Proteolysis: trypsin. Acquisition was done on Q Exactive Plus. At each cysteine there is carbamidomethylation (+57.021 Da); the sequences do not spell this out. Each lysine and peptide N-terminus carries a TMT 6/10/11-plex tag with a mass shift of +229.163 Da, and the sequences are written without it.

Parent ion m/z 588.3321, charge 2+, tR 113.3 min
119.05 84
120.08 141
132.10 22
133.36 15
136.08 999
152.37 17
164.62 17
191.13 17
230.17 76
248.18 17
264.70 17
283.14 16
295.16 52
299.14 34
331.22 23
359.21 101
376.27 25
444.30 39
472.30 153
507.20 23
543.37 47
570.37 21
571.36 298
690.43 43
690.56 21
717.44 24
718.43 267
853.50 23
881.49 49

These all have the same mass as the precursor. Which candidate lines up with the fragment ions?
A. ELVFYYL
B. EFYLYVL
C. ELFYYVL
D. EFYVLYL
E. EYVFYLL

A. Matching the b and y ions to the spectrum gives 7 for A, 2 for B, 3 for C, 4 for D and 2 for E.

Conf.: 0.99
Fragment matches:
  136.08 immonium Y
  571.36 b3
  718.43 b4
  472.30 b2
  120.08 immonium F
  359.21 b1
  230.17 cleaved tag
  295.16 y2
  881.49 b5
  543.37 a3
  690.43 a4
  444.30 a2
  331.22 a1
  853.50 a5
  132.10 y1